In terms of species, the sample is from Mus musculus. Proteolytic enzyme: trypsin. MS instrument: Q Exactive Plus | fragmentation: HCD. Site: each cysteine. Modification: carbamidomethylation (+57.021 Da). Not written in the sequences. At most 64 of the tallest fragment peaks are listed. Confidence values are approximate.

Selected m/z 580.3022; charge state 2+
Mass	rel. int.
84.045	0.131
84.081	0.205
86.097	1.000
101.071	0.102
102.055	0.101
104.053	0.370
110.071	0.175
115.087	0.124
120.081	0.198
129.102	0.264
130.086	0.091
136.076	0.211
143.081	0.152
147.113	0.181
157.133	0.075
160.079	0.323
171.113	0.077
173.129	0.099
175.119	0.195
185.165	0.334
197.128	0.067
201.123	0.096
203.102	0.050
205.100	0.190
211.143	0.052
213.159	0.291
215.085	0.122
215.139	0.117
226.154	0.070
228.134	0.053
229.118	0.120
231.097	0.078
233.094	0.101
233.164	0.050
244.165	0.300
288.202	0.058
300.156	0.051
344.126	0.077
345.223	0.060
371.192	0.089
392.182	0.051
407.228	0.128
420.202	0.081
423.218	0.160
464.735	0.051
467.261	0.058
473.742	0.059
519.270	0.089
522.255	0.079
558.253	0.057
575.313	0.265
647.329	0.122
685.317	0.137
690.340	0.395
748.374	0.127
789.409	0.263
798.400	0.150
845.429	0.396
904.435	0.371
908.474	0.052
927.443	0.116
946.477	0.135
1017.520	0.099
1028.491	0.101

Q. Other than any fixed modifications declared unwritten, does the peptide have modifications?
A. No, none to report.

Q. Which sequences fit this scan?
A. AALDVDGETLR [99%]

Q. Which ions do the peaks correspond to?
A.
m/z 84.045: E-H2O immonium
m/z 86.097: L/I immonium
m/z 102.055: E immonium
m/z 115.087: a2
m/z 143.081: b2
m/z 175.119: y1
m/z 288.202: y2
m/z 300.156: int(ALD)
m/z 371.192: b4
m/z 575.313: y5
m/z 690.340: y6
m/z 789.409: y7
m/z 904.435: y8
m/z 1017.520: y9

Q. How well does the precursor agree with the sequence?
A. Calculated m/z 580.3013 implies an error of +1.5 ppm.

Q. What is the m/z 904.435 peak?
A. m/z 904.435 corresponds to y8, i.e. the last 8 residues (DVDGETLR), charge 1+.

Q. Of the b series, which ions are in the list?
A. b2 and b4.